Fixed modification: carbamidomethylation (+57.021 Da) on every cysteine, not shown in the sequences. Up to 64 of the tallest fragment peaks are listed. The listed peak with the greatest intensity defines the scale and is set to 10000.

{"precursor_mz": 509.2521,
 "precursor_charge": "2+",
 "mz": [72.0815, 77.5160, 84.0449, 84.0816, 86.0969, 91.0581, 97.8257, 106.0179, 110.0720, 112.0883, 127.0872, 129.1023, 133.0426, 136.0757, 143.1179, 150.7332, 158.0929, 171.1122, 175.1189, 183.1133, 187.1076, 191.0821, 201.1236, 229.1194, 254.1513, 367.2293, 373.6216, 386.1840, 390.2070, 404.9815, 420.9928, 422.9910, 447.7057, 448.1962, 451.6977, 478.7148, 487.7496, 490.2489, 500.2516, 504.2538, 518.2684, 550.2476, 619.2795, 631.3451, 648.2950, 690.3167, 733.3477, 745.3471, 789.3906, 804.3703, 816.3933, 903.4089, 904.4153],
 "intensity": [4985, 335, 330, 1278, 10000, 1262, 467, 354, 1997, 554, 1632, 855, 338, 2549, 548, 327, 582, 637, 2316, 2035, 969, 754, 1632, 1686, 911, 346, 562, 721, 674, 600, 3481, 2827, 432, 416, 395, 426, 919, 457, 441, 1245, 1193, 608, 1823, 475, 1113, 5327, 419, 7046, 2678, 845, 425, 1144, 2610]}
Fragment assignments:
y_1 +R: 175.1189
y_4 +SGA: 390.2070
y_5 +N: 504.2538
y_6 +D: 619.2795
y_7 +A: 690.3167
y_8 +V: 789.3906
y_9 +D: 904.4153
b_2 +LD: 229.1194
y_1-17: 158.0929
a_2: 201.1236
prec-18^2+: 500.2516
internal-VA-28: 143.1179
internal-VA: 171.1122
imm. V: 72.0815
imm. L/I: 86.0969
imm. R-17: 112.0883
Peptide matches: {"LDVADNSGAR": 0.99}
Elemental formula: C40H68N14O17
Precursor mass error: +0.9 ppm
Matched intensity: 48%
Cleavages seen: 7 of 9
Protein: Large ribosomal subunit protein uL14 (rplN, Q9HWE5)
Position in protein: 8-17
Protein's organism: Pseudomonas aeruginosa
Peptide ends: one end was not made by the enzyme
Stretches of unproven order: S7-A9

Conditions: The sample was sourced from Pseudomonas aeruginosa BWHPSA046. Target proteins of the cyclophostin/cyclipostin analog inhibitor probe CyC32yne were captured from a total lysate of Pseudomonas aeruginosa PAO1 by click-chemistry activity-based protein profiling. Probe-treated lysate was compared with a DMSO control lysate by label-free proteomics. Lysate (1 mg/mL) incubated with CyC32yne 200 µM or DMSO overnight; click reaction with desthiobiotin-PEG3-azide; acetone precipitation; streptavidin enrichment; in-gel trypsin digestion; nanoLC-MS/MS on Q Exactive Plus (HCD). Sample conditions: strain: PAO1; material: total cell lysate; extract: streptavidin enrichment of desthiobiotin-clicked proteins. Protease: trypsin. The mass spectrometer used for acquisition was Q Exactive Plus. Fragments with a clear isotope pattern were recalculated as singly charged ions.